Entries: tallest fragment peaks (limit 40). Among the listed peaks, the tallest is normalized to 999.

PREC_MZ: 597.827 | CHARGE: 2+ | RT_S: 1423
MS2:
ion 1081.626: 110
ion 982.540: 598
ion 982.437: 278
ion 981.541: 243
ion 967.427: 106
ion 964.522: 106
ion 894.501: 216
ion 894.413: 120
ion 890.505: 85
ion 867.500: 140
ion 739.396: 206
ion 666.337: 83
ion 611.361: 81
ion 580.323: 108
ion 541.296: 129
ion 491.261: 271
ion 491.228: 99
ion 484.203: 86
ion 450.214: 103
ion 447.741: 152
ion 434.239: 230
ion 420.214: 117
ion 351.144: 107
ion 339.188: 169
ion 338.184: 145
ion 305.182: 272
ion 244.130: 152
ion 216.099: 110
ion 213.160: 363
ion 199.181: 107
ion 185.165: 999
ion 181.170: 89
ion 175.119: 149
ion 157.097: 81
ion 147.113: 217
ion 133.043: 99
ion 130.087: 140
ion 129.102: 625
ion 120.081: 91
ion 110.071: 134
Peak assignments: y1-H2O at 129.102 | y1-NH3 at 130.087 | y1 at 147.113 | a2 at 185.165 | b2 at 213.160 | y3 at 305.182 | y4 at 420.214 | y7++ at 434.239
Ranking:
#1 IVDKYRDGTK (prob. 0.99)
Intensity explained: 38% | Source protein: 2',3'-cyclic-nucleotide 3'-phosphodiesterase (CNP, P09543) | Protein's organism: Homo sapiens | Residues whose order the peaks leave open: I1-V2, K4-R6, G8-T9

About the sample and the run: This sample is of Homo sapiens origin. Experimental condition: clinical group: histologically normal; time: adult; material: frontal cortex; extract: basic reversed-phase peptide fractionation; method: basic reversed-phase fractionation, LTQ Orbitrap Elite; fraction: 22. The fragments were produced by HCD.